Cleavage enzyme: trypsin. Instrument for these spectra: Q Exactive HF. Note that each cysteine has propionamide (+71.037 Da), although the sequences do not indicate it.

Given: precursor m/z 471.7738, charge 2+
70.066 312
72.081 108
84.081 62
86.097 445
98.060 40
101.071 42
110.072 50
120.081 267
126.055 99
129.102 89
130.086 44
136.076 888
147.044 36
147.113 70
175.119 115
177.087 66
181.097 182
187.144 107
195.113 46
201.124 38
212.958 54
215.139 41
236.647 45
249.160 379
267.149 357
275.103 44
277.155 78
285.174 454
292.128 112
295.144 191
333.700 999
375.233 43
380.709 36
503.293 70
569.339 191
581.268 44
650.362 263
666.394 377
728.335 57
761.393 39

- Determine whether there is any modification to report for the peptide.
  The answer is no.

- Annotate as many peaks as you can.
  y6^2+	333.700
immonium Y	136.076
y5^2+	285.174
immonium L/I	86.097
a2	249.160
y6	666.394
immonium P	70.066
y5	569.339
y1	175.119
b2	277.155
internal PP	195.113
y4^2+	236.647
y3	375.233
internal SI	201.124

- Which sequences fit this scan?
  #1 YLPPPSIR (very strong, 99%)

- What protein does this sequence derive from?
  Serine palmitoyltransferase 1 (SPTLC1, Q3MHG1), residues 438 to 445.

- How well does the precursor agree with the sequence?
  Calc. m/z 471.7740, error -0.4 ppm.

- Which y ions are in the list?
  y1, y3, y4, y5 and y6.